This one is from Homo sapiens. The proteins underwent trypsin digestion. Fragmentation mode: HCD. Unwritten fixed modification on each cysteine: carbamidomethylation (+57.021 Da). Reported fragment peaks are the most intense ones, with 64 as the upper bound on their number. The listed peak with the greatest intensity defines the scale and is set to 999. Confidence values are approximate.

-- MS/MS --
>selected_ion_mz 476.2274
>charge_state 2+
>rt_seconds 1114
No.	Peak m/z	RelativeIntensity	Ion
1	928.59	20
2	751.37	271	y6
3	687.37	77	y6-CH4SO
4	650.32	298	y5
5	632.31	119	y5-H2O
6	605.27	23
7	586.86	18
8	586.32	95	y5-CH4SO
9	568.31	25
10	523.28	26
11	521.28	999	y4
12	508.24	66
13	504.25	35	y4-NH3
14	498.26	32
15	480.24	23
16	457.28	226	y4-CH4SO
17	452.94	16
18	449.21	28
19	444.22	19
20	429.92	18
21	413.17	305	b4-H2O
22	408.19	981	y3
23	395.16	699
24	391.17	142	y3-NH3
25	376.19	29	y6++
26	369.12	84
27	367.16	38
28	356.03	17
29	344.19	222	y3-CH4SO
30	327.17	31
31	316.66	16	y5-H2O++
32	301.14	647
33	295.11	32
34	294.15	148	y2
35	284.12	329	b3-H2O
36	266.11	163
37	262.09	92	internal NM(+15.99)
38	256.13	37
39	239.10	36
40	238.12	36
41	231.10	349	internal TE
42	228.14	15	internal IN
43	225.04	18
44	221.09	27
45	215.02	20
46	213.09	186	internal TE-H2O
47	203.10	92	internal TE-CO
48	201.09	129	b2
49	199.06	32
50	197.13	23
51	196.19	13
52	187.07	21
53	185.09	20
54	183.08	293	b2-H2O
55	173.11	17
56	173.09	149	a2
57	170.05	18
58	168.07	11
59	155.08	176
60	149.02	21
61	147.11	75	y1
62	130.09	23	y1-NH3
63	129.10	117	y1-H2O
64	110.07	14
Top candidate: EATEINM(+15.99)K
Certainty: almost certain
Other candidates: -
PTMs: oxidation on M7
Calculated mass: 950.4379 Da
From protein: Leucine-rich repeat-containing protein 49 (LRRC49, Q8IUZ0)
Residues: 638-645
Protein's organism: Homo sapiens
Observed mass: 950.440 Da
Order not fixed by the main ion series: E1-A2